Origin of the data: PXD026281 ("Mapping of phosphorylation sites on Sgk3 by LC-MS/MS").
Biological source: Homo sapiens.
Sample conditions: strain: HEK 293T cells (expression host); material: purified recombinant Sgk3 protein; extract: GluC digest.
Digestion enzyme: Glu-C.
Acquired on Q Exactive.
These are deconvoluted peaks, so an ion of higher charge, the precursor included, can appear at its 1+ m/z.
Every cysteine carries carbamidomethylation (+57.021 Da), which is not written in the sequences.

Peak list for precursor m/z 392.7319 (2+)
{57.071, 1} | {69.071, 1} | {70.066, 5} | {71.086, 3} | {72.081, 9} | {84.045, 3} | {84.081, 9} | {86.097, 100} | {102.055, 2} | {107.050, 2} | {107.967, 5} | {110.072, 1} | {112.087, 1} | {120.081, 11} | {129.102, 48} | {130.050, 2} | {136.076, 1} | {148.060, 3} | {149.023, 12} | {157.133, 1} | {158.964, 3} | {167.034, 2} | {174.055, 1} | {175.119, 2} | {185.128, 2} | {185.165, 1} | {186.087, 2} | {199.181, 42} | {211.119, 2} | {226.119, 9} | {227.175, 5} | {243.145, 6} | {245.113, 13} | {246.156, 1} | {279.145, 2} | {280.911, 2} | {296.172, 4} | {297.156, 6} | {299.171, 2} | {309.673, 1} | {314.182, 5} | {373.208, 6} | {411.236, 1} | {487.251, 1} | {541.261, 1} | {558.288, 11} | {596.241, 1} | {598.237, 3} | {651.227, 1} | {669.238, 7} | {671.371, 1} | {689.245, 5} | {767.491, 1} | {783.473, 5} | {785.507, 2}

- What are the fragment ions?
  86.097 L/I immonium | 199.181 a2 | 245.113 y2 | 558.288 y5 | 84.081 K-NH3 immonium | 373.208 y3 | 243.145 internal NK | 227.175 b2 | 314.182 internal ANK | 70.066 P immonium | 148.060 y1 | 84.045 E-H2O immonium | 185.128 internal IA | 102.055 E immonium | 186.087 internal AN | 130.050 y1-H2O | 299.171 internal IAN | 671.371 y6 | 487.251 y4 | 541.261 y5-NH3 | 157.133 internal IA-CO | 411.236 internal ANKP

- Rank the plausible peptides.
  LIANKPE [near certain, 98%]

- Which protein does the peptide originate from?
  Amidophosphoribosyltransferase (PPAT, Q06203), residues 438 to 444 (shared; other genes: 1).

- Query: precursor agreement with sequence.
  That is an error of +0.2 ppm, since the calculated m/z is 392.7318.